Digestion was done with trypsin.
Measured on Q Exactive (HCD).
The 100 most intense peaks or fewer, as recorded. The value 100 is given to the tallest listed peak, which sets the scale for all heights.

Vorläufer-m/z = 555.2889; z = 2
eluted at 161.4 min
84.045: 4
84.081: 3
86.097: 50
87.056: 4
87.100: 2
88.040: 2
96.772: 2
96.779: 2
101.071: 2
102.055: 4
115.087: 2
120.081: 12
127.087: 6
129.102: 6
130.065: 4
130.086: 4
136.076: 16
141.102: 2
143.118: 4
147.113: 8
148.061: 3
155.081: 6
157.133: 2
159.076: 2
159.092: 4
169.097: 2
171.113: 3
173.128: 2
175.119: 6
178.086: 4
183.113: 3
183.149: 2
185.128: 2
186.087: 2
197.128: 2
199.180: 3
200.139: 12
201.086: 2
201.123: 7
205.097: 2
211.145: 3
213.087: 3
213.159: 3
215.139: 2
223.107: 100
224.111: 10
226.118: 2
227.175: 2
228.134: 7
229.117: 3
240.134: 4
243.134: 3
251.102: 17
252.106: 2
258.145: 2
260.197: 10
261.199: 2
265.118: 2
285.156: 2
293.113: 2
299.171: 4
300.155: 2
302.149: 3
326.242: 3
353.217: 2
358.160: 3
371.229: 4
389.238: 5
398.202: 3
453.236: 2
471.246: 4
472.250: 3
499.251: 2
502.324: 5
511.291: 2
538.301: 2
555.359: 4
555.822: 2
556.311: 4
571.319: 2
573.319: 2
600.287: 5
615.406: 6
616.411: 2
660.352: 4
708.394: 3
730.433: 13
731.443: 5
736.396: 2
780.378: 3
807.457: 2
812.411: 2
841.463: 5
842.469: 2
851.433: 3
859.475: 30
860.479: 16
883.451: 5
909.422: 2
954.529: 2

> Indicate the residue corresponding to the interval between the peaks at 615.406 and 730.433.
The interval measures 115.027 and matches aspartate (D), residue mass 115.027.

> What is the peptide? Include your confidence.
SYEDLLEIK
Probability: 99%

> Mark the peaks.
147.113 is y1; 260.197 is y2; 389.238 is y3; 502.324 is y4; 615.406 is y5; 730.433 is y6; 859.475 is y7; 251.102 is b2; 129.102 is y1-H2O; 130.086 is y1-NH3; 371.229 is y3-H2O; 841.463 is y7-H2O; 223.107 is a2; 199.180 is LL-CO internal; 201.123 is DL-CO internal; 215.139 is LE-CO internal; 227.175 is LL internal; 229.117 is DL internal; 243.134 is LE internal; 265.118 is YE-CO internal; 293.113 is YE internal; 358.160 is EDL internal; 471.246 is EDLL internal; 84.045 is imm(E-H2O); 84.081 is imm(K-NH3); 86.097 is imm(L/I); 88.040 is imm(D); 102.055 is imm(E); 136.076 is imm(Y); 87.100 is imm(L/I) 13C; 224.111 is a2 13C; 252.106 is b2 13C; 261.199 is y2 13C; 472.250 is EDLL internal 13C; 616.411 is y5 13C; 842.469 is y7-H2O 13C; 860.479 is y7 13C

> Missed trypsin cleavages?
Zero.

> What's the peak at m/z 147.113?
m/z 147.113 represents y1, namely the last residue (K), charge 1+.

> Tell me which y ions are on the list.
y1, y2, y3, y4, y5, y6 and y7.